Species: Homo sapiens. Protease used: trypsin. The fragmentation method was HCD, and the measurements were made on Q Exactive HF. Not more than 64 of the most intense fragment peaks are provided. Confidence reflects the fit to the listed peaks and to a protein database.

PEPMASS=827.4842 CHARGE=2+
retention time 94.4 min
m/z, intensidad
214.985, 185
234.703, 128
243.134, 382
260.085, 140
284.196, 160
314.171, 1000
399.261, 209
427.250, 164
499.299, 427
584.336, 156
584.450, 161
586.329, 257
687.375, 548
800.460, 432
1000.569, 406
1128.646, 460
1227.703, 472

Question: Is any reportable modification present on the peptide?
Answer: Affirmative: lactylation on K7.

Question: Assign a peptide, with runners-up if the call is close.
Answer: LEAIVQK(+72.02)ITSPNIR
Probability correct: 0.90

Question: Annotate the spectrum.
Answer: 243.134 [b2+], 284.196 [internal-AIV], 314.171 [b3+], 399.261 [a4+], 427.250 [b4+], 499.299 [y4+], 586.329 [y5+], 687.375 [y6+], 800.460 [y7+], 1000.569 [y8+], 1128.646 [y9+], 1227.703 [y10+]

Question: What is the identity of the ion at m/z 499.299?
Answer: m/z 499.299, ion y4+, the last 4 residues (PNIR), charge 1+.